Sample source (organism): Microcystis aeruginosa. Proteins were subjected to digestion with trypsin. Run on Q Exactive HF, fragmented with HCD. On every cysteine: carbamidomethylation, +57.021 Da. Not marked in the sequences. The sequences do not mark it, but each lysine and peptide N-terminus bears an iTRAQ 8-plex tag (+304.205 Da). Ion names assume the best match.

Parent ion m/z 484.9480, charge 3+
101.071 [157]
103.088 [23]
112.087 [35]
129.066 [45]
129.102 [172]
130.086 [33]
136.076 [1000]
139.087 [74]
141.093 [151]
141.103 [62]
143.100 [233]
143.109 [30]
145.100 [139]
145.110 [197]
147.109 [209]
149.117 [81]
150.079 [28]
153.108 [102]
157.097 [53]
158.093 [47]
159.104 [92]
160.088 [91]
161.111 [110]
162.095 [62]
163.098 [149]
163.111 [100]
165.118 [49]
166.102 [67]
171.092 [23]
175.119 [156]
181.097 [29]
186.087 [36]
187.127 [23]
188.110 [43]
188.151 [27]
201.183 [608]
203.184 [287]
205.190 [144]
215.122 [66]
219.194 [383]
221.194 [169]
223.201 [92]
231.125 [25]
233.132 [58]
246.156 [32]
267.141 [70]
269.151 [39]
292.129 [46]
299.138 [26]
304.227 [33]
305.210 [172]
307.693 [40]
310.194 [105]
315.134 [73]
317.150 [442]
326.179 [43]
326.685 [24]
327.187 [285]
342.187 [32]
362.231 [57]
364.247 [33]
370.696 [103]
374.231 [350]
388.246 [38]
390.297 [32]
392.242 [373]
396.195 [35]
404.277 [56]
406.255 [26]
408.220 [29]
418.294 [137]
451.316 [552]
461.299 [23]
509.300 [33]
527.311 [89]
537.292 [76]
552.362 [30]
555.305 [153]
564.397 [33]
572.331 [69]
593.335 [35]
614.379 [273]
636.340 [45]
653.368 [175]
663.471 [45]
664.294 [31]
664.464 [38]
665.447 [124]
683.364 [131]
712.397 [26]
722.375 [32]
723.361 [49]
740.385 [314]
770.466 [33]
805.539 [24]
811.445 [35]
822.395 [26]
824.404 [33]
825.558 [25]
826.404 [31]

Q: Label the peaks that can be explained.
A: y1 at 451.316 | y2 at 614.379 | y2^2 at 307.693 | y4 at 770.466 | b1 at 392.242 | b2 at 555.305 | b3 at 683.364 | b4 at 740.385 | b2-H2O at 537.292 | b4-H2O at 722.375 | b4-NH3 at 723.361 | a1 at 364.247 | a2 at 527.311 | imm Q at 101.071 | imm Y at 136.076 | cleaved tag at 305.210

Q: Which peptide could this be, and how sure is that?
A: SYQGVYK
Probability correct: 98%